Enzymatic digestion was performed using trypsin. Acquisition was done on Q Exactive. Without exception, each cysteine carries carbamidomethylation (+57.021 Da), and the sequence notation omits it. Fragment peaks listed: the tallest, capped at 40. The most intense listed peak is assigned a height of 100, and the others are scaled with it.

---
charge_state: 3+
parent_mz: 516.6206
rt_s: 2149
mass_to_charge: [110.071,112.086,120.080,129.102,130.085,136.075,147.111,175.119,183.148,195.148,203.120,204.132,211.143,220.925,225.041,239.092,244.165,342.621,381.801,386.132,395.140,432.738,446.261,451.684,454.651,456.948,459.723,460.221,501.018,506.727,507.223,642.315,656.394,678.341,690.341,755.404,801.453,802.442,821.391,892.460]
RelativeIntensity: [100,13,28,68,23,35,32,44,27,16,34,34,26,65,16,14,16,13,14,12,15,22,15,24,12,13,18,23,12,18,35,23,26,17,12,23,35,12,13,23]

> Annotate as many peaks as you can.
  147.111 y1
  204.132 y2
  446.261 y4
  656.394 y6
  642.315 b5
  755.404 b6
  892.460 b7
  129.102 y1-H2O
  130.085 y1-NH3
  110.071 immonium H
  112.086 immonium R-NH3

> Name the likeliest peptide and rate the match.
IDRQELHPLLEGK
P(correct): 0.99

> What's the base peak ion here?
The peak at m/z 110.071 is immonium H: the immonium ion of histidine.